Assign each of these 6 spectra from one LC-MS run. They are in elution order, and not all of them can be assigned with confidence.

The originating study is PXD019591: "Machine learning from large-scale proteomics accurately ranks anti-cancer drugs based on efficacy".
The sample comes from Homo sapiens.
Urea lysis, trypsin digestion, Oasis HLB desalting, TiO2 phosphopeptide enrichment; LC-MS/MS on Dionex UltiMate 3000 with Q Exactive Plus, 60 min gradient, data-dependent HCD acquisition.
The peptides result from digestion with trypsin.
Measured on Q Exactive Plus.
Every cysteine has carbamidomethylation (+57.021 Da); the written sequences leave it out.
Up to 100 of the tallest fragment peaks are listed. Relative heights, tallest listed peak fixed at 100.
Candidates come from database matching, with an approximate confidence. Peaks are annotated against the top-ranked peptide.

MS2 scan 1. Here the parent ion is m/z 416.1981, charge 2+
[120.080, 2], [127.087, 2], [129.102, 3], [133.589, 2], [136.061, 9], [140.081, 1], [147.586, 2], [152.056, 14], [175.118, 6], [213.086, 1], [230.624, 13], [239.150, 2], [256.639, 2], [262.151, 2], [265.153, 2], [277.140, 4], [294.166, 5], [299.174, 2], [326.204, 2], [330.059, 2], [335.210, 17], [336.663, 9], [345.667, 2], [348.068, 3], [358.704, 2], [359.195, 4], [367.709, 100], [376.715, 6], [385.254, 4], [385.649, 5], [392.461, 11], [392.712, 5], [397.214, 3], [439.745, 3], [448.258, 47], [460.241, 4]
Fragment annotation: -
Candidate: unknown
Measured neutral mass: 830.382 Da

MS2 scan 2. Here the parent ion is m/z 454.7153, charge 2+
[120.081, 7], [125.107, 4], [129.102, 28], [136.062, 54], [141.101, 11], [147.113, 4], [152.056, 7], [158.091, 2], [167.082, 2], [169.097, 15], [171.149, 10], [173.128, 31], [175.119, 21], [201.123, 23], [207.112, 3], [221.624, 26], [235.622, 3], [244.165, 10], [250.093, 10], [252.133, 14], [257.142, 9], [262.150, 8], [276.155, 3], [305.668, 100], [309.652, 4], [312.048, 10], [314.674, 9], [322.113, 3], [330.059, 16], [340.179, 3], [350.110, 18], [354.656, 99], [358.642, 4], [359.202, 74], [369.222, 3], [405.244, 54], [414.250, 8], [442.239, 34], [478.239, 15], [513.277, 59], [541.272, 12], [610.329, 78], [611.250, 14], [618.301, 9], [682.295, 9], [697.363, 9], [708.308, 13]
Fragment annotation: 175.119 y1+ +R, 262.150 y2+ +S, 359.202 y3+ +P, 611.250 y5+ +AT[Phospho], 708.308 y6+ +P, 354.656 y6++, 201.123 b2+ +LS, 158.091 y1-NH3+, 442.239 y4-H3PO4+, 221.624 y4-H3PO4++, 513.277 y5-H3PO4+, 257.142 y5-H3PO4++, 610.329 y6-H3PO4+, 305.668 y6-H3PO4++, 697.363 y7-H3PO4+, 173.128 a2+, 141.101 int. PA-CO, 169.097 int. PA, 350.110 int. PAT[Phospho]
Candidate: LSPAT[Phospho]PSR [firm, 99%]
Modifications: phosphorylation on T5; Calculated mass: 907.4164 Da; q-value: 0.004; Measured neutral mass: 907.416 Da

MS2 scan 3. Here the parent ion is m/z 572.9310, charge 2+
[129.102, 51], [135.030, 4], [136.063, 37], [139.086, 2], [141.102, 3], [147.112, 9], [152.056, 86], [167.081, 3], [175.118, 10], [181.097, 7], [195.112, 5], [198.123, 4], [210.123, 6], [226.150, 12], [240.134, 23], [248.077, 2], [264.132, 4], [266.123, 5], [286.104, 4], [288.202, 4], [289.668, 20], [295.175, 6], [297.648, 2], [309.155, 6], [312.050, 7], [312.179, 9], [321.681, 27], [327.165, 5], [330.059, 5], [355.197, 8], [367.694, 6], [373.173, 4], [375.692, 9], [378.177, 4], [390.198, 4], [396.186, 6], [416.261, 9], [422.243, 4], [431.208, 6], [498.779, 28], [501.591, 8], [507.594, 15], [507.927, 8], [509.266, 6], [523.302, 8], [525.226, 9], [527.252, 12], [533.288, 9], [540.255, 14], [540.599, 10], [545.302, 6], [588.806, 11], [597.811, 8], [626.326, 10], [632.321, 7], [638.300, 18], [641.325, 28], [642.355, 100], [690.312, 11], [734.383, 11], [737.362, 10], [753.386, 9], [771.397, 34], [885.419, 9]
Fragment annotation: -
Candidate: unassigned
Measured neutral mass: 1143.847 Da

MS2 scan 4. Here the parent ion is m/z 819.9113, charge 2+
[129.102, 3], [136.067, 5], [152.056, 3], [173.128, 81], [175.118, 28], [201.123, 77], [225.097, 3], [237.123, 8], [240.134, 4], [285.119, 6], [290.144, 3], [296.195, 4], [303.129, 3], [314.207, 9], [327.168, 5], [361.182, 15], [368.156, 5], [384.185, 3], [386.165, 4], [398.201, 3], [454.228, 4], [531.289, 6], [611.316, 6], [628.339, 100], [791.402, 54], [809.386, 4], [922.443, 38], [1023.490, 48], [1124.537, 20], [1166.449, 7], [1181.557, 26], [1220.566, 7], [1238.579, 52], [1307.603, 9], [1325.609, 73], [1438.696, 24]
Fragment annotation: -
Candidate: none found
Measured neutral mass: 1637.808 Da

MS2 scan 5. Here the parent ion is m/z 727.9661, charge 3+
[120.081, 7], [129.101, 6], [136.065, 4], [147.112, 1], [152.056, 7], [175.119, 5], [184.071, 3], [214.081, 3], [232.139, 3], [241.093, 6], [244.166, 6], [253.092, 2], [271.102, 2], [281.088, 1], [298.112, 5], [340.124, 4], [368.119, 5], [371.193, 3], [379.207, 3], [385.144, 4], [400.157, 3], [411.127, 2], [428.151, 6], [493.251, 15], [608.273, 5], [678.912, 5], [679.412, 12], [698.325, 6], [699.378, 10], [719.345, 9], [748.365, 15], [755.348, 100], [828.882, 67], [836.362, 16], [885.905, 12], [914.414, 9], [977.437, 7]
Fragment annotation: -
Candidate: no confident match
Measured neutral mass: 2180.876 Da

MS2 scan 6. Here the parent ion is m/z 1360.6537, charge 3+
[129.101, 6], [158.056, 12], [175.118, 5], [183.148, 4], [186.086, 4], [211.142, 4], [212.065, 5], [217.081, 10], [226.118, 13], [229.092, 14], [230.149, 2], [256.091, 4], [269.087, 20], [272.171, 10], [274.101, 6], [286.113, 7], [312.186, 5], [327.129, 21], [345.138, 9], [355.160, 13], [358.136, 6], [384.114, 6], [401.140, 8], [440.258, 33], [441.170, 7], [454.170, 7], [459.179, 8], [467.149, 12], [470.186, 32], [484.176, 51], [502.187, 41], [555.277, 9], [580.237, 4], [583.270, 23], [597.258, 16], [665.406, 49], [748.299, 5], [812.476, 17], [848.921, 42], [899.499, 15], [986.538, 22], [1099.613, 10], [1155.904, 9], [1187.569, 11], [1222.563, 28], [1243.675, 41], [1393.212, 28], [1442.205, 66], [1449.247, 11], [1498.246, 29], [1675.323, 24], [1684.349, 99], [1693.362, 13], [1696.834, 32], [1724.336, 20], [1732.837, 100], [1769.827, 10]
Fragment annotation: -
Candidate: none found
Measured neutral mass: 4078.939 Da